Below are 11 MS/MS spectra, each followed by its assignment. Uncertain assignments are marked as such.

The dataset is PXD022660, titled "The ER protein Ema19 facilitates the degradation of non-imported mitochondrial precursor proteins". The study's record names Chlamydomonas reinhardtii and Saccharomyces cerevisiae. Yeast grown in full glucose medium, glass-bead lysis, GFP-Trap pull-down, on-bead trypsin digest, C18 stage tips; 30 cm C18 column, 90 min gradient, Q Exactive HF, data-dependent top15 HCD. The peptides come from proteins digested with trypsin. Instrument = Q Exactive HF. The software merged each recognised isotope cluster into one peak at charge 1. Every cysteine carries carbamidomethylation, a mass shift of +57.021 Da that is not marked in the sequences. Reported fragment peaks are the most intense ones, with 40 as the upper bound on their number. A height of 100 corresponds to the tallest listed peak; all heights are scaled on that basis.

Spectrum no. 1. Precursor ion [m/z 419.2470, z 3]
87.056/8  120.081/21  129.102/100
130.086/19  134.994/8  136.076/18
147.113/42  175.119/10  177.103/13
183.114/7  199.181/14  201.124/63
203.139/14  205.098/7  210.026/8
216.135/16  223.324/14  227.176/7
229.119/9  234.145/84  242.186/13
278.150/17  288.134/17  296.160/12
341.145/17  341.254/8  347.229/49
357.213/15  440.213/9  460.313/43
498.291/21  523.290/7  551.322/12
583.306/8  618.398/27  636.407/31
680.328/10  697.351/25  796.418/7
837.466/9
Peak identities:
- y1-H2O, 129.102
- y2, 234.145
- a2, 201.124
- y3, 347.229
- y4, 460.313
- y1, 147.113
- b6, 697.351
- y1-NH3, 130.086
- PEN internal, 341.145
- y2-H2O, 216.135
- b3, 357.213
- LI-CO internal, 199.181
- LK internal, 242.186
- b6-NH3, 680.328
- b2, 229.119
- PENV internal, 440.213
- imm. N, 87.056
- b5, 583.306
- LI internal, 227.176
- b7, 796.418
Best candidate: DLKPENVLISK [99%]

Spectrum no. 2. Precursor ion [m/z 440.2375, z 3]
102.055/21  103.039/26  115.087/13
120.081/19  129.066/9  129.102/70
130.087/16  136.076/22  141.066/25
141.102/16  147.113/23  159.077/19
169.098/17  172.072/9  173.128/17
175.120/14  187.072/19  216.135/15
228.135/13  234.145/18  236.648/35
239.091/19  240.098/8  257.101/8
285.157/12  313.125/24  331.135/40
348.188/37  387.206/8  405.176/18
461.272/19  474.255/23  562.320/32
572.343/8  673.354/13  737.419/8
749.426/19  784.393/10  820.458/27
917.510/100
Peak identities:
- y1-H2O, 129.102
- y3, 348.188
- y5, 562.320
- y1, 147.113
- imm. E, 102.055
- y4, 461.272
- y2, 234.145
- y1-NH3, 130.087
- b2, 216.135
- y6-NH3, 673.354
- NGI internal, 285.157
Best candidate: SKNGIEQTINSK [99%]

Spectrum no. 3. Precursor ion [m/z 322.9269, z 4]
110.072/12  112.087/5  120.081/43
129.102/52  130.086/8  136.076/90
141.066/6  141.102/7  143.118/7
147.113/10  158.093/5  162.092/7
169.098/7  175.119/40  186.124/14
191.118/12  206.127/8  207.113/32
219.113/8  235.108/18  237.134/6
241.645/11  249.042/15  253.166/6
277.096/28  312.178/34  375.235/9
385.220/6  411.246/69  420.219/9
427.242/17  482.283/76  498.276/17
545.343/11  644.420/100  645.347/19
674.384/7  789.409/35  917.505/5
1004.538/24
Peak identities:
- y1-H2O, 129.102
- y6, 789.409
- y8, 1004.538
- y4, 545.343
- y1, 147.113
- b8-H2O^2, 420.219
- y1-NH3, 130.086
- y5, 674.384
- imm. R-NH3, 112.087
- a2, 158.093
- y7, 917.505
Best candidate: ANVSKDELREK [90%]

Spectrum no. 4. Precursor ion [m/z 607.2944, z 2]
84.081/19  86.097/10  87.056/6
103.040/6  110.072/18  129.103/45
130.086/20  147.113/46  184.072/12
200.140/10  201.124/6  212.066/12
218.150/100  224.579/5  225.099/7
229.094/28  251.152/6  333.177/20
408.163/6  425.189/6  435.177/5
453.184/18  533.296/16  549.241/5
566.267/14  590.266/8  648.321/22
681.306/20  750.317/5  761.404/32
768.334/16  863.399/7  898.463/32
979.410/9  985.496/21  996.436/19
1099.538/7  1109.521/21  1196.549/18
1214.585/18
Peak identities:
- y2, 218.150
- y1, 147.113
- y1-H2O, 129.103
- y7, 761.404
- y8, 898.463
- b2, 229.094
- y6, 648.321
- y9, 985.496
- y1-NH3, 130.086
- y3, 333.177
- b9, 996.436
- imm. K-NH3, 84.081
- b4, 453.184
- imm. H, 110.072
- b7, 768.334
- y5, 533.296
- b5, 566.267
- b2-NH3, 212.066
- y2-H2O, 200.140
- imm. L/I, 86.097
- b9-NH3, 979.410
- y10, 1099.538
- b8-H2O, 863.399
- SH internal, 225.099
- HL internal, 251.152
- a1, 87.056
- a4, 425.189
- y2-NH3, 201.124
- b4-H2O, 435.177
- b5-NH3, 549.241
- b7-H2O, 750.317
Best candidate: NNSHLDSIDAK [99%]

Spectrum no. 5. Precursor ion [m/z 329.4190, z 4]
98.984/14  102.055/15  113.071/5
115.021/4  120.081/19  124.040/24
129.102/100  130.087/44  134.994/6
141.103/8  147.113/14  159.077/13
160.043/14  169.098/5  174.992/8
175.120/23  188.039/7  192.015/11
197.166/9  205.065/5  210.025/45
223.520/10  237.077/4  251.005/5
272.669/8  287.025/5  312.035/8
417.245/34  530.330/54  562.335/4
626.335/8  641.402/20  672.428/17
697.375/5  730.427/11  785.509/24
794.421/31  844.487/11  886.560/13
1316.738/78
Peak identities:
- y1-H2O, 129.102
- y1-NH3, 130.087
- y7, 794.421
- imm. F, 120.081
- y1, 147.113
- y7-CH4SO, 730.427
- y5, 626.335
- y6, 697.375
- b2, 205.065
- y5-CH4SO, 562.335
Best candidate: GM(+15.99)TSKPAGFM(+15.99)KK [90%]

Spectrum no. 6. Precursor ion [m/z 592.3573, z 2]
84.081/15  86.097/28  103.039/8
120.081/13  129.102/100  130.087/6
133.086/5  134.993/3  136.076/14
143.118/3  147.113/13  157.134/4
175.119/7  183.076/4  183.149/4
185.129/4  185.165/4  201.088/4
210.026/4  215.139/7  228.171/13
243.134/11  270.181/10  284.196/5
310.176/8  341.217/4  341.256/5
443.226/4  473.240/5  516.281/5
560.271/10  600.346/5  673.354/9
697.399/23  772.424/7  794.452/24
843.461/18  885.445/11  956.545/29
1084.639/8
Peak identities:
- y1-H2O, 129.102
- y8, 956.545
- imm. L/I, 86.097
- y7, 843.461
- imm. K-NH3, 84.081
- imm. Y, 136.076
- b2, 228.171
- y1, 147.113
- y4, 560.271
- y5, 673.354
- y2, 310.176
- y9, 1084.639
- y6, 772.424
- y1-NH3, 130.087
- y3, 473.240
- b3, 341.256
- LAV internal, 284.196
Best candidate: VKLAVLSYYK [99%]

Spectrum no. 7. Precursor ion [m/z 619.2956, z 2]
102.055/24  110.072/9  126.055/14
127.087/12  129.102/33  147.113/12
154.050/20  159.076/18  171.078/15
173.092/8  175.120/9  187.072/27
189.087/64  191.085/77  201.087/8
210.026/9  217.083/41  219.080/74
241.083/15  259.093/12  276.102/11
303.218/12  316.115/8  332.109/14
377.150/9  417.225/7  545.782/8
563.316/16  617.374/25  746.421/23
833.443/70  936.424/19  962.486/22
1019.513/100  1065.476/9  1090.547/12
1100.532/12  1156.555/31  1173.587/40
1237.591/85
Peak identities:
- y9, 1019.513
- prec, 1237.591
- a2, 191.085
- b2, 219.080
- y7, 833.443
- ES-CO internal, 189.087
- ES internal, 217.083
- y1-H2O, 129.102
- GE internal, 187.072
- y5, 617.374
- imm. E, 102.055
- y6, 746.421
- y8, 962.486
- GE-CO internal, 159.076
- y10, 1090.547
- y1, 147.113
- y2, 303.218
- b3, 276.102
- y10^2, 545.782
- y7^2, 417.225
Best candidate: M(+15.99)AGESESNLRK [99%]

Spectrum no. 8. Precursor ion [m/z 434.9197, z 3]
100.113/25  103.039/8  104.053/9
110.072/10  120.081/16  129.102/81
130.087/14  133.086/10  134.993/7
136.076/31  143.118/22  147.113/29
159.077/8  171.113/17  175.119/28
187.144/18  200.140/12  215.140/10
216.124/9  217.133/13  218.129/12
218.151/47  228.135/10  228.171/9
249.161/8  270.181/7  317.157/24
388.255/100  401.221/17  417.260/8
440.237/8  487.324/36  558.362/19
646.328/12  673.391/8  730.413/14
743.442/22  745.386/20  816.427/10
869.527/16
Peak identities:
- y4, 388.255
- y1-H2O, 129.102
- y2, 218.151
- y5, 487.324
- y1, 147.113
- AV-CO internal, 143.118
- b7, 745.386
- y6, 558.362
- LT-CO internal, 187.144
- AV internal, 171.113
- y1-NH3, 130.087
- y8, 730.413
- y2-H2O, 200.140
- b8, 816.427
- LT internal, 215.140
- b4-NH3^2, 228.135
- b2, 228.171
- imm. M, 104.053
- y7, 673.391
- TG internal, 159.077
- VGI internal, 270.181
Best candidate: VKMLTGDAVGIAK [99%]

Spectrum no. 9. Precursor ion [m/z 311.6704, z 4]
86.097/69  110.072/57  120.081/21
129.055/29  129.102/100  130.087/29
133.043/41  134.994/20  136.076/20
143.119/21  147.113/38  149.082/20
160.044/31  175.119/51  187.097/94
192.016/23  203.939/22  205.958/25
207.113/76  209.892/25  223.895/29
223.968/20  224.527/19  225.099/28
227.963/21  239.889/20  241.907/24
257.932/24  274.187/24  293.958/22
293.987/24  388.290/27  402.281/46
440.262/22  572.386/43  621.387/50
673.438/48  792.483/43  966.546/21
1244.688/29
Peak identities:
- y1-H2O, 129.102
- imm. L/I, 86.097
- imm. H, 110.072
- y6, 673.438
- y3, 402.281
- y5, 572.386
- y7-H2O, 792.483
- imm. C(cam), 133.043
- y1, 147.113
- y1-NH3, 130.087
- y8-H2O^2, 440.262
- y9-H2O, 966.546
Best candidate: VCSSHTGLVRK [90%]

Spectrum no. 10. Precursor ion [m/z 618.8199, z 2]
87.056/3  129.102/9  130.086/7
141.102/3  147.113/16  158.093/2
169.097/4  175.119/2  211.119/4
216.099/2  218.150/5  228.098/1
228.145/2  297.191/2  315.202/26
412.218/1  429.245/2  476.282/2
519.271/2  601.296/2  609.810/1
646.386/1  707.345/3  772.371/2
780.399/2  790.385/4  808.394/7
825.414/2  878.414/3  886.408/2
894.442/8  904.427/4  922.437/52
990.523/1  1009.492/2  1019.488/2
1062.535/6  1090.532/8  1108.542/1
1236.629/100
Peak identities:
- prec, 1236.629
- b9, 922.437
- y3, 315.202
- y1, 147.113
- y1-H2O, 129.102
- a9, 894.442
- b11, 1090.532
- b8, 808.394
- y1-NH3, 130.086
- a11, 1062.535
- y2, 218.150
- PA internal, 169.097
- b2-NH3, 211.119
- b8-H2O, 790.385
- b9-H2O, 904.427
- PA-CO internal, 141.102
- imm. N, 87.056
- b7, 707.345
- b2, 228.145
- b10, 1019.488
- b5, 519.271
- y4, 429.245
- a8, 780.399
- TN internal, 216.099
- y10, 1009.492
- y3-H2O, 297.191
- prec-H2O^2, 609.810
- y4-NH3, 412.218
Best candidate: ARYGATSTNPAK [99%]

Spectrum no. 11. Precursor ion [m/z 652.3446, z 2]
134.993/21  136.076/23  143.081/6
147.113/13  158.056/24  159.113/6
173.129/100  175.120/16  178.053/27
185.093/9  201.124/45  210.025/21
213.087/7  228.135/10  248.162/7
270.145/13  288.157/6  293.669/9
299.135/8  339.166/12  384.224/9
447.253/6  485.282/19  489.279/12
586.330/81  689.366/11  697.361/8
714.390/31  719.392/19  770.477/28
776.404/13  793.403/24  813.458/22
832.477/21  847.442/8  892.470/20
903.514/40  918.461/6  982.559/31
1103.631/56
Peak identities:
- y7, 793.403
- y8, 892.470
- y1, 147.113
- b2, 185.093
- b3, 299.135
Best candidate: SPNIVFADAELK [50%]; or anything else [50%]